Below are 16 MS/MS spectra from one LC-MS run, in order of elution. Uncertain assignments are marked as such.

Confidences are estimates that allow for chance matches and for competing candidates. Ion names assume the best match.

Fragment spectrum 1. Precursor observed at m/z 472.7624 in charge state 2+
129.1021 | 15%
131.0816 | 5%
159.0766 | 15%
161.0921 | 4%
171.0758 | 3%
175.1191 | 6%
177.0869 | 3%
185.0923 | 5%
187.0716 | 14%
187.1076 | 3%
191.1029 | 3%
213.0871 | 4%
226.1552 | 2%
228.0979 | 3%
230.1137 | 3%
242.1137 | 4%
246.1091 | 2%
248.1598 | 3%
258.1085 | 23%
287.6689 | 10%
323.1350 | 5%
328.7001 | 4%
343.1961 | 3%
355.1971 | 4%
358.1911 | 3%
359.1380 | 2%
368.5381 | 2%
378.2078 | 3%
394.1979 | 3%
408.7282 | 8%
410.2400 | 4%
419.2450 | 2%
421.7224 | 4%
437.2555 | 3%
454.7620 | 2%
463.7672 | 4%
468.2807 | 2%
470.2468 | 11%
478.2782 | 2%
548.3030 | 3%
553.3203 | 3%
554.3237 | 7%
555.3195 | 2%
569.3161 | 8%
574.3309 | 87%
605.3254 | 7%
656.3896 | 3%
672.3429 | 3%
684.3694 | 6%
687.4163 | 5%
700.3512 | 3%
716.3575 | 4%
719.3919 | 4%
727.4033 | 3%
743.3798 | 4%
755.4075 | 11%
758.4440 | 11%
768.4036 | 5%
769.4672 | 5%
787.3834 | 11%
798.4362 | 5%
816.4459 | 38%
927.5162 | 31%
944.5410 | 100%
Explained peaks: nothing assigned
Proposed peptide: no reliable match

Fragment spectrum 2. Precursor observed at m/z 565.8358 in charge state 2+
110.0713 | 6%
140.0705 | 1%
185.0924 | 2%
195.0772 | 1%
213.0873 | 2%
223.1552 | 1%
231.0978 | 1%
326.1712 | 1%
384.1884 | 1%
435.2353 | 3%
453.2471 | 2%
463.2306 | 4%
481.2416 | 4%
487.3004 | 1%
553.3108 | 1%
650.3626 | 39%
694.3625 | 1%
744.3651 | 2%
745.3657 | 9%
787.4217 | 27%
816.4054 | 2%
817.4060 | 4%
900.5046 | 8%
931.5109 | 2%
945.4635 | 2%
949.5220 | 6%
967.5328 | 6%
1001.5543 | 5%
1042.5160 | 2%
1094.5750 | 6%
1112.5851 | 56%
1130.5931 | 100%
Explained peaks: nothing assigned
Proposed peptide: unknown
Part of the spectrum fits: ETIHPRKSY (2+, m/z 565.80): 231.0978 = b2 | 481.2416 = b4 | 553.3108 = y4 | 650.3626 = y5 | 787.4217 = y6 | 900.5046 = y7 | 949.5220 = b8 | 1001.5543 = y8

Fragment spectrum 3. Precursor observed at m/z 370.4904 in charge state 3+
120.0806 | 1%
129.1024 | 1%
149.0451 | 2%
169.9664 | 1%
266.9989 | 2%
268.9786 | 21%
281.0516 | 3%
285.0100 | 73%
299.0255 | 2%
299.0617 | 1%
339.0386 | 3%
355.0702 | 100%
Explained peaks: nothing assigned
Proposed peptide: none found

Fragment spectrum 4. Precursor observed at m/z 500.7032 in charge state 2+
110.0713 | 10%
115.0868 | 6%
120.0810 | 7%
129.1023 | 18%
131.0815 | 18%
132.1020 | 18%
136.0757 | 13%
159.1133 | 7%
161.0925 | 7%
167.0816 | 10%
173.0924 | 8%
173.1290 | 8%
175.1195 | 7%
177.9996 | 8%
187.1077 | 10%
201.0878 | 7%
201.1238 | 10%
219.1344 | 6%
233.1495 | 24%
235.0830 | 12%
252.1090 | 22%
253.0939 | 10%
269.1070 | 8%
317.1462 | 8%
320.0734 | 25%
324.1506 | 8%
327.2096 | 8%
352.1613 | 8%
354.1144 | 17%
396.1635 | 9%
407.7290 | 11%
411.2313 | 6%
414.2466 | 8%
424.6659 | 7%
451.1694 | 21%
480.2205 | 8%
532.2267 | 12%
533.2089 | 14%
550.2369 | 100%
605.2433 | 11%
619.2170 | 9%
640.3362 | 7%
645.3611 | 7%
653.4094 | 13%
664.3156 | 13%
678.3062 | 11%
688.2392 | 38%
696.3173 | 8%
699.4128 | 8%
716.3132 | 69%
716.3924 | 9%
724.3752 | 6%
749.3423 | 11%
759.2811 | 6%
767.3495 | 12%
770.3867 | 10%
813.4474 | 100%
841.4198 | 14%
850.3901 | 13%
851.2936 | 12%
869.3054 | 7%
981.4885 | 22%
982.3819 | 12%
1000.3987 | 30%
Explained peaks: nothing assigned
Proposed peptide: unassigned

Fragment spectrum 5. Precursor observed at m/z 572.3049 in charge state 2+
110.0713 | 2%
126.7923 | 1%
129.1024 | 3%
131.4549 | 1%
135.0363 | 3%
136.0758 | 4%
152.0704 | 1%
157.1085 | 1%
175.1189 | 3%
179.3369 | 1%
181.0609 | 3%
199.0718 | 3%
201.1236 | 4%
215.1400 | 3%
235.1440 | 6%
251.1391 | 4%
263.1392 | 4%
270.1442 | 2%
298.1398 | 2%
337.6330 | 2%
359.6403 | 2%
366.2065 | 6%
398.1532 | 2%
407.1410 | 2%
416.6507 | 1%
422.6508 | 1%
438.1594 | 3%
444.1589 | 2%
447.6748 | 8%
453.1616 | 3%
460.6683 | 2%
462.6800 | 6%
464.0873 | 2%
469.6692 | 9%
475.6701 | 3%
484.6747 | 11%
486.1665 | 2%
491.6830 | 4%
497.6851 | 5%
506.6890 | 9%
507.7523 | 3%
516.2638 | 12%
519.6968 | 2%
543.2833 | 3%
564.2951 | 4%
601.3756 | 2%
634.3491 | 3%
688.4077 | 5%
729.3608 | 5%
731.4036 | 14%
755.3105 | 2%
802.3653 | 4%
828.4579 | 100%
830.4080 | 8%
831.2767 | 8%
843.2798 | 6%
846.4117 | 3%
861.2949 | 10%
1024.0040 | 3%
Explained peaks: nothing assigned
Proposed peptide: unassigned

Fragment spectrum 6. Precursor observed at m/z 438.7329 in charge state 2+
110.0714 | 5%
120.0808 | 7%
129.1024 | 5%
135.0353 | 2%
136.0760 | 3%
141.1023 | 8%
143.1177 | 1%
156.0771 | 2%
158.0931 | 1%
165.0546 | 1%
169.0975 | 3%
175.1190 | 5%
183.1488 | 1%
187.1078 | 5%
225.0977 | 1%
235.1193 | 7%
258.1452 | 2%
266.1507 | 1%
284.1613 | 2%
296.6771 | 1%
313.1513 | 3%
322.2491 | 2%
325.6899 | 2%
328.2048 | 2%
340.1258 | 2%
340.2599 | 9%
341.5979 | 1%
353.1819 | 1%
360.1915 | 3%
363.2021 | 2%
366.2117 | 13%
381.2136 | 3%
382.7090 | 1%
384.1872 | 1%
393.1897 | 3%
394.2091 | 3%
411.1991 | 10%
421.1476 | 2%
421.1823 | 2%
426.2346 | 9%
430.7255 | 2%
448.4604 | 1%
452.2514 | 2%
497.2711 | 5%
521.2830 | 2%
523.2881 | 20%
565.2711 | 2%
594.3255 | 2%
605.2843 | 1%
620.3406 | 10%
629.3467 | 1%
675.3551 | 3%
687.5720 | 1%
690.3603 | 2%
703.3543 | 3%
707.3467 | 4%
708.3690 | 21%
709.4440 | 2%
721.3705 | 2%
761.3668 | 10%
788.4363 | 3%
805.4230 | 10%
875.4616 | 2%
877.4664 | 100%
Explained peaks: 141.1023 = a2 | 169.0975 = b2 | 187.1078 = y2 | 258.1452 = y3 | 266.1507 = b3 | 366.2117 = a4 | 394.2091 = b4 | 690.3603 = b7 | 708.3690 = y7 | 805.4230 = y8
Proposed peptide: APPQPQAAP, uncertain; or APPQQPAAP, outside chance
Different peptides fit this precursor.

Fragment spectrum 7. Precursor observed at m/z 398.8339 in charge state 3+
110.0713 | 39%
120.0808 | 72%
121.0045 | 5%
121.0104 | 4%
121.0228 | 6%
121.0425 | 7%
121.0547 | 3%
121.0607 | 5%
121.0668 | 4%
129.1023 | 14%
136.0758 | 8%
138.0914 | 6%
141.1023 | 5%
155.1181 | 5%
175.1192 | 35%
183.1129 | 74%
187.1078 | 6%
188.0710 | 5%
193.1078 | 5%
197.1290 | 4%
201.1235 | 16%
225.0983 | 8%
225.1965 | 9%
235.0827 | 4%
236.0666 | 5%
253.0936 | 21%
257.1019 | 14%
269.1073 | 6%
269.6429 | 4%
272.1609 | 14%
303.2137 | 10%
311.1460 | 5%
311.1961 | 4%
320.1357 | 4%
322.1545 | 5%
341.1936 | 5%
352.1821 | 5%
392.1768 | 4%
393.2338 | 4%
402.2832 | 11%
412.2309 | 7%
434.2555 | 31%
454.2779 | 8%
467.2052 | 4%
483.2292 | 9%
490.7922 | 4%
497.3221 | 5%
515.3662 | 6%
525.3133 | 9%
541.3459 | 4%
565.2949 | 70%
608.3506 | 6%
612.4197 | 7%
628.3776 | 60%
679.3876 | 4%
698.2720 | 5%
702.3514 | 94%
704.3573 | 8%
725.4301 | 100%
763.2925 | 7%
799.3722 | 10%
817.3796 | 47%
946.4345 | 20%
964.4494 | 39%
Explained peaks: nothing assigned
Proposed peptide: unassigned
Part of the spectrum fits: EVFDHMMKR (3+, m/z 398.19): 175.1192 = y1 | 303.2137 = y2 | 434.2555 = y3 | 565.2949 = y4 | 702.3514 = y5 | 817.3796 = y6 | 964.4494 = y7

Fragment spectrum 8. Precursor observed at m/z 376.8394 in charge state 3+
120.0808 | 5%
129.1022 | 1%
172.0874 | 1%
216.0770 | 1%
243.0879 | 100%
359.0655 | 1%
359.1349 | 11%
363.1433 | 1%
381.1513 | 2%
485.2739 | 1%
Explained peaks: nothing assigned
Proposed peptide: no peptide assigned

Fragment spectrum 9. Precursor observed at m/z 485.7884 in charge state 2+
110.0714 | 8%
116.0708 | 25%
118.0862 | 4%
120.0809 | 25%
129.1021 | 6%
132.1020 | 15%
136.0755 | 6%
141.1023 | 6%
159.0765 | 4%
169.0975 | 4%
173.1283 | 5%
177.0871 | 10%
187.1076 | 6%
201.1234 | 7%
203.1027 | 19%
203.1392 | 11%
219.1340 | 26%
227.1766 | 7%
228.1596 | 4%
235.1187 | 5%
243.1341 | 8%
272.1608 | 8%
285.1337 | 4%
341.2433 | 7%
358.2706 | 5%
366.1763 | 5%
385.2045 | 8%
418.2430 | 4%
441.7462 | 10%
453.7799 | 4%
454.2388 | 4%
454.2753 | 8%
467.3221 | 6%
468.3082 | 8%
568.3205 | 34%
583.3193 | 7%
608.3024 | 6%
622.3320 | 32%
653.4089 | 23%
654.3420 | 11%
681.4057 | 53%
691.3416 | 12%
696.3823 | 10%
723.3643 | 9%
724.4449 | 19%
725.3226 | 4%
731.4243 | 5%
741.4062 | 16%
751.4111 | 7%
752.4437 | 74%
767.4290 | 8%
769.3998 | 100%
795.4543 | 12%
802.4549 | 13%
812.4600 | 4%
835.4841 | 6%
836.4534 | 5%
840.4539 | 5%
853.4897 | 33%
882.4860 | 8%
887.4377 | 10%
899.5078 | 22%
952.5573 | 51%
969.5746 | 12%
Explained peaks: 118.0862 = y1 | 201.1234 = y2-H2O | 219.1340 = y2 | 272.1608 = y3-H2O | 418.2430 = b8-H2O²⁺ | 454.2753 = b4 | 568.3205 = b5 | 653.4089 = a6 | 681.4057 = b6 | 724.4449 = a7 | 752.4437 = b7 | 835.4841 = b8-H2O | 853.4897 = b8
Proposed peptide: RPSLNIATV, probable
Explained intensity: 33% | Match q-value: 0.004 | Order not fixed by the main ion series: R1-L4

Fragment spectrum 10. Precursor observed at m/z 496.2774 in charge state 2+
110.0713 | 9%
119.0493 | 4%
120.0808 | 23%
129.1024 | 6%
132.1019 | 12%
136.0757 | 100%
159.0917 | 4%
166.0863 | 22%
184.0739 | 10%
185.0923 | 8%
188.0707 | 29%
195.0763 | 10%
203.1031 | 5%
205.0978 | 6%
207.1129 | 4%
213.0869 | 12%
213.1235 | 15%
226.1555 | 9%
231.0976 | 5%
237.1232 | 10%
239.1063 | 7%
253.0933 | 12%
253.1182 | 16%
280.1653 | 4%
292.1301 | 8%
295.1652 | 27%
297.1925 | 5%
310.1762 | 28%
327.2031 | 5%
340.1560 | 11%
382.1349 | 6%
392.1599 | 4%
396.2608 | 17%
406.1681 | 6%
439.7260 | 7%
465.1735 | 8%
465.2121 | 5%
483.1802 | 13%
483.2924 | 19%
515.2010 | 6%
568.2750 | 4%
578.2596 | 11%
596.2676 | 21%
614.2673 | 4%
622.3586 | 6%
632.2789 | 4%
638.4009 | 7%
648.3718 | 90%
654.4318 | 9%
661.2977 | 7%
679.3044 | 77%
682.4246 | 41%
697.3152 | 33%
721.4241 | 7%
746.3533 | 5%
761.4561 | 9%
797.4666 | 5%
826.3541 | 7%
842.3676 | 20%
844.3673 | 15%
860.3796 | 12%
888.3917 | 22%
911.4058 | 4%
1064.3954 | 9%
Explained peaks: 120.0808 = imm F | 166.0863 = y1 | 203.1031 = a2 | 213.0869 = b2-H2O | 231.0976 = b2 | 253.1182 = y2 | 297.1925 = internal PKA | 396.2608 = internal PKAV | 483.2924 = internal PKAVS | 622.3586 = b6-H2O | 648.3718 = y6 | 721.4241 = b7-H2O | 761.4561 = y7
Proposed peptide: ETIPKAVSF, probable
Explained intensity: 25% | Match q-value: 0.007 | Order not fixed by the main ion series: E1-T2, P4-V7

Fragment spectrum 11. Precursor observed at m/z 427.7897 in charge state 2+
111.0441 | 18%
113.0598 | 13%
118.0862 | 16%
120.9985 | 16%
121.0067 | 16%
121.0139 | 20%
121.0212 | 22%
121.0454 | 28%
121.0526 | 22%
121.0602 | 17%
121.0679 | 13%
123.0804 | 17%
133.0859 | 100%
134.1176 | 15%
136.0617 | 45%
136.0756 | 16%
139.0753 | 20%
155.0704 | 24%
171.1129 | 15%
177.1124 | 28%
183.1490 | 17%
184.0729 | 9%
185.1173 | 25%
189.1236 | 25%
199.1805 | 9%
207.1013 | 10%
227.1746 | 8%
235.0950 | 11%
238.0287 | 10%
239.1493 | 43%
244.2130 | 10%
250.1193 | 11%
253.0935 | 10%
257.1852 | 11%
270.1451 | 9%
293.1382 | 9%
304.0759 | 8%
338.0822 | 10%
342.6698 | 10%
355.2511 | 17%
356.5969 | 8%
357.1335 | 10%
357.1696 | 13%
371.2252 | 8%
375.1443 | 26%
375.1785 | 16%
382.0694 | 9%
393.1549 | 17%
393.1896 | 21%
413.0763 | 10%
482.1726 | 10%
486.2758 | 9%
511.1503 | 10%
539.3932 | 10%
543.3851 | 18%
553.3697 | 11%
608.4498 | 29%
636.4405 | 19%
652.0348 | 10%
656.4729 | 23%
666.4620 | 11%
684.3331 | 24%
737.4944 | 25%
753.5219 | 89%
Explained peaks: 118.0862 = y1 | 171.1129 = a2 | 189.1236 = y2 | 543.3851 = y5 | 553.3697 = b5 | 656.4729 = y6 | 666.4620 = b6 | 737.4944 = b7 | 753.5219 = y7
Proposed peptide: TPIKLLAV, probable
Explained intensity: 20% | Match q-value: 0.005 | Order not fixed by the main ion series: K4-L5

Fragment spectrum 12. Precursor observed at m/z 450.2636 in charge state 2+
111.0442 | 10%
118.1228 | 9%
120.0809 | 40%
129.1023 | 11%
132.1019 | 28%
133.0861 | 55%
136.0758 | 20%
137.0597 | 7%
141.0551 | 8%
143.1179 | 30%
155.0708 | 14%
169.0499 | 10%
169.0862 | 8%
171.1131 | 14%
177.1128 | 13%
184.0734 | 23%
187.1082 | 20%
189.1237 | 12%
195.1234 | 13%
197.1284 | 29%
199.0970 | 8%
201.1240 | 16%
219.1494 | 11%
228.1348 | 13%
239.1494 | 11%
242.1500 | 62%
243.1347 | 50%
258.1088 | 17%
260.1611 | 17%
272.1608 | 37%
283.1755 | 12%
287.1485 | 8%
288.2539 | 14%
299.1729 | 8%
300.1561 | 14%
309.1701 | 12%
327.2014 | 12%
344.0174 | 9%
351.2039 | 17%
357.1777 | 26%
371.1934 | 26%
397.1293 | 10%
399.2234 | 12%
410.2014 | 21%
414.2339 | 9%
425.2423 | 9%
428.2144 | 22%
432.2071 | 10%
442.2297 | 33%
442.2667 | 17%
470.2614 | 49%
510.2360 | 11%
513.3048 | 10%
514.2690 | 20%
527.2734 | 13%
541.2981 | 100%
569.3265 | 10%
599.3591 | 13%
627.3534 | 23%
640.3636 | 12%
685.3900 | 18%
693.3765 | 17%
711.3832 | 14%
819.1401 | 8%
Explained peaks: nothing assigned
Proposed peptide: none found

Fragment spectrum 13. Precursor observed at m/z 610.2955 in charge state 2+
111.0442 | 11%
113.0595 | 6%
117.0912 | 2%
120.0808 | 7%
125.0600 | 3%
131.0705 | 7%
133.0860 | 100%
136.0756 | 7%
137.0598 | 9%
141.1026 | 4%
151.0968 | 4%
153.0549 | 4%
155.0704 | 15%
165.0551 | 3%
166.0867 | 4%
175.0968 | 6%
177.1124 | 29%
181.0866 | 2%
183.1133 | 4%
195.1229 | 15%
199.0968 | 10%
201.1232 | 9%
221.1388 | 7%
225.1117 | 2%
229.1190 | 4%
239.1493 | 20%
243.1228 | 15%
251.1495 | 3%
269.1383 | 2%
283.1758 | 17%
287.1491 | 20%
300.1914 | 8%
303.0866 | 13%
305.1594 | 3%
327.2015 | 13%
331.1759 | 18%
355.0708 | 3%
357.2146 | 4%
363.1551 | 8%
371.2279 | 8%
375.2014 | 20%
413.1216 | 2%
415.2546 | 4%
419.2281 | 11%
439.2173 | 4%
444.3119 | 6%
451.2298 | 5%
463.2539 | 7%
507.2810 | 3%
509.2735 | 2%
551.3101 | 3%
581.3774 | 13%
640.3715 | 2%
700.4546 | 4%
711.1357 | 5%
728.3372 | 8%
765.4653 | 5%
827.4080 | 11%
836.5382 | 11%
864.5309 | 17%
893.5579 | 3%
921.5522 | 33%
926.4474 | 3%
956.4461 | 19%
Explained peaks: nothing assigned
Proposed peptide: unassigned

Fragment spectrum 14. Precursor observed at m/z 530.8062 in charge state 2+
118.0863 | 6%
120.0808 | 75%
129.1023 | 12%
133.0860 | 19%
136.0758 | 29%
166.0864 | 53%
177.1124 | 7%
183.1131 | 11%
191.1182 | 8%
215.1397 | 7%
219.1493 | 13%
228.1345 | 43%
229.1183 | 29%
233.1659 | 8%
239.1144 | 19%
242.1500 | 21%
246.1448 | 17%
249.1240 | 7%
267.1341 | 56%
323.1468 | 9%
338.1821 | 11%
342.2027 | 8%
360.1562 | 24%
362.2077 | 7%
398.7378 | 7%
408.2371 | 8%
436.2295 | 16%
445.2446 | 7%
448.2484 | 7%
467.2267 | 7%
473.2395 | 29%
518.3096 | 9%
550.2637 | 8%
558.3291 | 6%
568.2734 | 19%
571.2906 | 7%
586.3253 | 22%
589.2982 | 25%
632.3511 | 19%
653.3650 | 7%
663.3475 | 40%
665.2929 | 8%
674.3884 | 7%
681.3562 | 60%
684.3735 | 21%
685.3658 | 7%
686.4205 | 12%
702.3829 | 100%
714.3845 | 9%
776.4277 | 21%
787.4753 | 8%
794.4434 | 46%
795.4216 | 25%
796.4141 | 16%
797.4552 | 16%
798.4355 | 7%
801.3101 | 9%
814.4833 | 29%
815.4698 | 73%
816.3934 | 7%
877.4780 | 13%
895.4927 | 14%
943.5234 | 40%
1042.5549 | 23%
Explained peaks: 118.0863 = y1 | 120.0808 = imm F | 228.1345 = y2-H2O | 229.1183 = y2-NH3 | 246.1448 = y2 | 342.2027 = y3-NH3 | 360.1562 = internal PDF | 408.2371 = b7²⁺ | 473.2395 = internal PDFI | 571.2906 = b5-H2O | 586.3253 = internal PDFIL | 589.2982 = b5 | 674.3884 = a6 | 684.3735 = b6-H2O | 702.3829 = b6 | 714.3845 = internal PDFILQ | 787.4753 = a7 | 797.4552 = b7-H2O | 798.4355 = b7-NH3 | 815.4698 = b7 | 943.5234 = b8
Proposed peptide: KTPDFILQV, probable
Explained intensity: 44% | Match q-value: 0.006 | Order not fixed by the main ion series: K1-F5
Likely also present: THVETLLTF (2+, m/z 530.79): 166.0864 = y1 | 239.1144 = b2 | 267.1341 = y2 | 338.1821 = b3 | 467.2267 = b4 | 568.2734 = b5 | 681.3562 = b6 | 794.4434 = b7 | 895.4927 = b8

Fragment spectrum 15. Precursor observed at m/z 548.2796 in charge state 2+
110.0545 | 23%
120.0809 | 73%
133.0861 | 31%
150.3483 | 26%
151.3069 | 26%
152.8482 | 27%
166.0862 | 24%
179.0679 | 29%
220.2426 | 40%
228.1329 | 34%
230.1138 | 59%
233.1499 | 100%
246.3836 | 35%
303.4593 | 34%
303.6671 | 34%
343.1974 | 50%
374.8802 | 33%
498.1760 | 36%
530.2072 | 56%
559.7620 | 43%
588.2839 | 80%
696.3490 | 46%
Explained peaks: 120.0809 = imm F | 230.1138 = b2 | 233.1499 = y2 | 343.1974 = b3 | 588.2839 = b5
Proposed peptide: TQLNMFQTL, favoured

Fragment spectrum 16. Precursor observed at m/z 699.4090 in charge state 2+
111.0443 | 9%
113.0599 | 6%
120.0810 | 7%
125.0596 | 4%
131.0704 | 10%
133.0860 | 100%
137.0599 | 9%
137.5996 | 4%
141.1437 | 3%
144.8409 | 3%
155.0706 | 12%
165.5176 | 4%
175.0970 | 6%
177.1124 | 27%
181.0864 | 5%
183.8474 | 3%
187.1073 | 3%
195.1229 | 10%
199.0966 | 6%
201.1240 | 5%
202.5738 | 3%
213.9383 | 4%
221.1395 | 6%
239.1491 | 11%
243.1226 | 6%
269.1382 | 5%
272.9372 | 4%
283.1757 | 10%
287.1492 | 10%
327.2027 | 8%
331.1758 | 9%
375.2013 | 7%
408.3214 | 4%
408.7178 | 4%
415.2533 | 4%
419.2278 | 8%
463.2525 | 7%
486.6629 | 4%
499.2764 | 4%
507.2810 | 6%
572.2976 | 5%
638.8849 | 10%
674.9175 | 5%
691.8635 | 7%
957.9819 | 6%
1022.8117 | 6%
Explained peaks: nothing assigned
Proposed peptide: unknown

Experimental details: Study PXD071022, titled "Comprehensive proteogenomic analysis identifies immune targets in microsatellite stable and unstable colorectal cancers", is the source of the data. Sampled organism(s): Homo sapiens. The sample: material: primary tumor tissue (colon); clinical group: colorectal adenocarcinoma; extract: HLA class I peptides (W6/32 immunoprecipitation). There was no protease digestion in this experiment. The mass spectrometer used for acquisition was Orbitrap Ascend.